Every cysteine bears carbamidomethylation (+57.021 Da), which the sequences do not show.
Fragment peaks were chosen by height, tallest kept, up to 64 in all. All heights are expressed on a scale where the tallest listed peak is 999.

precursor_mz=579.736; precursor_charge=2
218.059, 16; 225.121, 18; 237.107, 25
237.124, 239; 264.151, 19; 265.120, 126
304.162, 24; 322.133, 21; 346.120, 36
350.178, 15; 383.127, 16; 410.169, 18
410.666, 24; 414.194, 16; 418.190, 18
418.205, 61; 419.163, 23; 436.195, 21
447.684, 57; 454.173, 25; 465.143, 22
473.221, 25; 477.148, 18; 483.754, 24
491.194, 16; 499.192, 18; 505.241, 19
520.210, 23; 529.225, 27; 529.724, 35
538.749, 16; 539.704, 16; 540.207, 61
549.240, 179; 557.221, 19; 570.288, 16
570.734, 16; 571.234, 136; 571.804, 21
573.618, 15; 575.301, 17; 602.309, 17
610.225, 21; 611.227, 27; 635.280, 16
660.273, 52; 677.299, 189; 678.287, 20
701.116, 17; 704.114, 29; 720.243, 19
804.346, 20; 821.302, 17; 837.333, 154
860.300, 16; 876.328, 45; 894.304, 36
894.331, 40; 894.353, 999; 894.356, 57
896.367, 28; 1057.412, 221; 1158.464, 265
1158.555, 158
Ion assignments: 218.059 = internal-GC; 237.124 = a2; 265.120 = b2; 304.162 = y2; 346.120 = internal-GCQ; 410.169 = y6-H2O(2+); 418.205 = y3; 419.163 = y6(2+); 447.684 = y7(2+); 520.210 = y8-H2O(2+); 549.240 = y4; 570.734 = parent-H2O(2+); 571.234 = parent-NH3(2+); 610.225 = b5; 660.273 = y5-NH3; 677.299 = y5; 837.333 = y6; 876.328 = y7-H2O; 894.356 = y7; 1057.412 = y8; 1158.464 = parent
Peptide call: TYGCQMNER
Certainty: 99%
Formula: C45H71N15O17S2 | Bond coverage: 7 of 8 | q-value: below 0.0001 | Precursor neutral mass: 1157.457 Da

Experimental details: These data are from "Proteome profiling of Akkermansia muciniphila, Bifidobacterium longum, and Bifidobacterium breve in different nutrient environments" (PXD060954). The material is from Akkermansia muciniphila ATCC BAA-835. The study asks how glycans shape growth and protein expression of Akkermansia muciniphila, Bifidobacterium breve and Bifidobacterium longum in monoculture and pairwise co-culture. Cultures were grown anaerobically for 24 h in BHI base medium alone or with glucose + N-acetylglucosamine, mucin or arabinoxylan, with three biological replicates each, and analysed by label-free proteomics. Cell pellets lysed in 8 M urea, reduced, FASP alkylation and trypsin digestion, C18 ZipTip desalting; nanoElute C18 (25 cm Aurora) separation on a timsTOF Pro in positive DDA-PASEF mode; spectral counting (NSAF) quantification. Cleavage enzyme: trypsin. Note that the instrument was timsTOF Pro.